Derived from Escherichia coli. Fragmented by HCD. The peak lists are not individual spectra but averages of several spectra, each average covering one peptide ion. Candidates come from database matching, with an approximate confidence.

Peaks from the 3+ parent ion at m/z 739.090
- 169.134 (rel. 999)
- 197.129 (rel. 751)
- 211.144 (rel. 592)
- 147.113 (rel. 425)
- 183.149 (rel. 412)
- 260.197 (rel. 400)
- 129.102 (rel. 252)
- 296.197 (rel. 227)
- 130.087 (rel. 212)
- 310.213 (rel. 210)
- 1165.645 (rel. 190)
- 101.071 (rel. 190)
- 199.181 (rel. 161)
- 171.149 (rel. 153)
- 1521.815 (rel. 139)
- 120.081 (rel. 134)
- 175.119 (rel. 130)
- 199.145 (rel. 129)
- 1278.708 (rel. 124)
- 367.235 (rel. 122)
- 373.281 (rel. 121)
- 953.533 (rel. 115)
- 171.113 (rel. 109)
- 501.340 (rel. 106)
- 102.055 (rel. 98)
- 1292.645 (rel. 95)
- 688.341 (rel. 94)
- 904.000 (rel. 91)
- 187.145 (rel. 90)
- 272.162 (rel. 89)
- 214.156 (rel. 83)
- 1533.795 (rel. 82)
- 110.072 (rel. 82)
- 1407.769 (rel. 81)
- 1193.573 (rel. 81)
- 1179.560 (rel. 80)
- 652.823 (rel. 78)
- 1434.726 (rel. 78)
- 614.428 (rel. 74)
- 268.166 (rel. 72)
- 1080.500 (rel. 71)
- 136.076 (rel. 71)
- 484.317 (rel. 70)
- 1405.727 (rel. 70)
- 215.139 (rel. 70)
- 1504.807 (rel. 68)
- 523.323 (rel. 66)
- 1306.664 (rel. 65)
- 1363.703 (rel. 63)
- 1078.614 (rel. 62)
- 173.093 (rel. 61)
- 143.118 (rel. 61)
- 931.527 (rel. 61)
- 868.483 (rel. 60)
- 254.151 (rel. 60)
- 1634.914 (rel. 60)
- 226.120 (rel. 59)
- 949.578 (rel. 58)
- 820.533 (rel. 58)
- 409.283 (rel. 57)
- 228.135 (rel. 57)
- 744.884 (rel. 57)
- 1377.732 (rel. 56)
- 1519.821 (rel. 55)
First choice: LPVVATLNELSEEALIQILK and a sodium ion in place of a proton (+21.982 Da), position not fixed by the fragments
Certainty: 0.99
Protein match: ATP-dependent Clp protease ATP-binding subunit ClpX (clpX, P0A6H1) | Position in protein: 308-327 | Species: Escherichia coli
What each peak is: 101.071 imm Q, 102.055 imm E, 129.102 y1-H2O, 130.087 y1-NH3, 143.118 internal VA-CO, 147.113 y1, 169.134 internal PV-CO, 171.113 internal VA, 171.149 internal VV-CO, 173.093 internal AT, 183.149 a2, 187.145 y3^2, 197.129 internal PV, 199.145 internal VV, 211.144 b2, 215.139 internal TL, 228.135 internal LN, 254.151 internal VAT-H2O, 260.197 y2, 272.162 internal VAT, 296.197 internal PVV, 310.213 b3, 367.235 internal PVVA, 373.281 y3, 409.283 b4, 484.317 y4-NH3, 501.340 y4, 614.428 y5, 868.483 y15^2, 904.000 y16^2, 949.578 y8, 953.533 y17^2, 1078.614 y9, 1165.645 y10, 1407.769 y12, 1521.815 y13, 1634.914 y14